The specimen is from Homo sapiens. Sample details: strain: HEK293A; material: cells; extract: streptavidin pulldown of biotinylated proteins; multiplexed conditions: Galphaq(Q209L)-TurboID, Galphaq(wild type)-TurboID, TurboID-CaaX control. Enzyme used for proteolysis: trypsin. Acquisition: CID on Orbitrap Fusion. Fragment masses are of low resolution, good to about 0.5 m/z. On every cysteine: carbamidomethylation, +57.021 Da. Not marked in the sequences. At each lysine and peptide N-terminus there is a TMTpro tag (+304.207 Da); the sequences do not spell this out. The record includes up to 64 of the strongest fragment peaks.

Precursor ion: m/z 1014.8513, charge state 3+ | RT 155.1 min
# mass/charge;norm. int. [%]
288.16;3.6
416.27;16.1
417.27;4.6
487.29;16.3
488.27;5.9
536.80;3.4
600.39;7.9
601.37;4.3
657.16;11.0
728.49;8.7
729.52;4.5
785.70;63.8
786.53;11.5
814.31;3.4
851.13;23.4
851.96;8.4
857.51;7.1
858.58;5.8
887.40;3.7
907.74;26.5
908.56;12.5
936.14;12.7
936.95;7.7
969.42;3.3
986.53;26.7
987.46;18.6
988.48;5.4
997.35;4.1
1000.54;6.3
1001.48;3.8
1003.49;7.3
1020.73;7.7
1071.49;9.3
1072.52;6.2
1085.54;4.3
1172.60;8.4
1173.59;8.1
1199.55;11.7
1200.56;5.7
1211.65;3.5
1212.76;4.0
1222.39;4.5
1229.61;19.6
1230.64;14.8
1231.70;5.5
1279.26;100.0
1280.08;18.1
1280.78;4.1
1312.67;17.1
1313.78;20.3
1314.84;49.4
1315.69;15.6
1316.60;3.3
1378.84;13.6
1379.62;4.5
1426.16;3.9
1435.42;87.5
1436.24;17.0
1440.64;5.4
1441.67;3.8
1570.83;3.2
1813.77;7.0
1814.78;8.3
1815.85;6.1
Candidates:
1. YCMQLAQIQEMIGSVEEQLAQLR, 0.99
PTMs: only the fixed ones; Matched intensity: 45%; Backbone bonds with an ion: 17 of 22; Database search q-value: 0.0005; Species: Homo sapiens
Identified fragments: y_2 at 288.16; y_3 at 416.27; y_3 iso1 at 417.27; y_4 at 487.29; y_4 iso1 at 488.27; y_6 at 728.49; y_6 iso1 at 729.52; b_10++ at 785.70; b_11++ at 851.13; y_7 at 857.51; b_4 at 887.40; b_12++ at 907.74; b_13++ at 936.14; y_8-NH3 at 969.42; y_8 at 986.53; y_8 iso1 at 987.46; b_5 at 1000.54; b_5 iso1 at 1001.48; b_6 at 1071.49; b_6 iso1 at 1072.52; y_9 at 1085.54; y_10 at 1172.60; b_7 at 1199.55; b_7 iso1 at 1200.56; y_11-H2O at 1211.65; y_11 at 1229.61; y_11 iso1 at 1230.64; b_8 at 1312.67; b_9 at 1440.64; b_9 iso1 at 1441.67; b_12 at 1813.77; b_12 iso1 at 1814.78